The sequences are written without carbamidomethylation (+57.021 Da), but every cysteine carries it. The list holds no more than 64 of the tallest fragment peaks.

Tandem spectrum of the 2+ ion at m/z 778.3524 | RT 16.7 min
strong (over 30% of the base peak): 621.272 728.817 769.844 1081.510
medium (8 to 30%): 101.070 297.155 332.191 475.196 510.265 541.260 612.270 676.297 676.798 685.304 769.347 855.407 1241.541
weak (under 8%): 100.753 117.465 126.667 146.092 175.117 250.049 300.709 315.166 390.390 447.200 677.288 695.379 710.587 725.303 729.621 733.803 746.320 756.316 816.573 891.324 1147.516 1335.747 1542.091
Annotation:
mz,ion
175.117,y1
510.265,y4
695.379,y6
855.407,y7
1081.510,y9
541.260,y9^2+
1241.541,y10
621.272,y10^2+
685.304,y11^2+
728.817,y12^2+
315.166,b3
475.196,b4
612.270,y10-H2O^2+
676.297,y11-H2O^2+
676.798,y11-NH3^2+
297.155,b3-H2O
447.200,a4
769.347,precursor-H2O^2+
769.844,precursor-NH3^2+
101.070,Q immonium
Possible peptides:
1. VSQCPECGKTFSR [99%]
Modifications: only the fixed ones
Molecular formula: C63H102N20O22S2
Monoisotopic mass: 1554.6919 Da
Error: -1.1 ppm
Explained intensity: 80%
Backbone bonds with an ion: 8 of 12
Measured neutral mass: 1554.690 Da
Residues the ladder does not order: P5-E6, G8-K9, T10-S12

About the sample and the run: Experimental condition: run type: standard. Fragmented by HCD. No biological sample was used; the peptides were synthesised.